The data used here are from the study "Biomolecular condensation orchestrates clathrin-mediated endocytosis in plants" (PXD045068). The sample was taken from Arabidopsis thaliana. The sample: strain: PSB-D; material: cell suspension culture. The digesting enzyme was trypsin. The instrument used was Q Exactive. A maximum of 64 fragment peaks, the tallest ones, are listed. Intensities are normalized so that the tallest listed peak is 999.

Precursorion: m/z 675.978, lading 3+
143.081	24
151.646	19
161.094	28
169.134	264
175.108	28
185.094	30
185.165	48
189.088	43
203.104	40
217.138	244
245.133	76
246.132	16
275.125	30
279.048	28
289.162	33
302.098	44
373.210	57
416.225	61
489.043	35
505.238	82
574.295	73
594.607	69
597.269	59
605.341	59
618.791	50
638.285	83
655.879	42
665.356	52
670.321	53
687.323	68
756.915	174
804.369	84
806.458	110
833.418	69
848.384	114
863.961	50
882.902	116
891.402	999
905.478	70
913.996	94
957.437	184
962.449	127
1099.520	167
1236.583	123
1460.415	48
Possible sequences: {"LMSSSFHHHETSASAGPSR": 0.99}
Chemical formula: C84H128N28O29S | Share of listed intensity explained: 60% | Residues the ladder does not order: S5-F6, T11-A13, S14-A15, G16-P17, S18-R19
Ion assignments:
y17(2+): 891.402
a2: 217.138
y11: 1099.520
y10: 962.449
y12: 1236.583
b17(2+): 882.902
y15(2+): 804.369
y18(3+): 638.285
b2: 245.133
y6: 574.295
y9: 833.418
y17(3+): 594.607
y13(2+): 687.323
y4: 416.225
b10(2+): 597.269
y12(2+): 618.791
int TS: 189.088
int HH: 275.125
int PS: 185.094
int TS-CO: 161.094